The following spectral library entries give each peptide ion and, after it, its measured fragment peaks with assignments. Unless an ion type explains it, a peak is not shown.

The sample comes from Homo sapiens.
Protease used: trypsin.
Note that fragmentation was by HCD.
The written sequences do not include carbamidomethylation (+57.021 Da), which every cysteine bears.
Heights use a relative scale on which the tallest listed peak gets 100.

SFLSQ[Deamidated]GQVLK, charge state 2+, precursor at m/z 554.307
```text
#1 147.113/12 [y1]
#2 173.128/10 [internal LS-CO]
#3 183.112/4 [internal LS-H2O]
#4 186.087/9 [internal GQ]
#5 201.124/10 [internal LS]
#6 207.113/100 [a2]
#7 217.082/4 [internal SQ[Deamidated]]
#8 235.107/44 [b2]
#9 260.197/9 [y2]
#10 285.156/4 [internal GQV]
#11 348.192/5 [b3]
#12 359.265/5 [y3]
#13 402.161/5 [internal SQ[Deamidated]GQ]
#14 417.212/3 [b4-H2O]
#15 544.346/17 [y5]
#16 673.388/15 [y6]
#17 742.411/3 [y7-H2O]
#18 760.420/80 [y7]
#19 855.489/5 [y8-H2O]
#20 856.479/3 [y8-NH3]
#21 873.503/67 [y8]
```
Confidence in the match: 0.99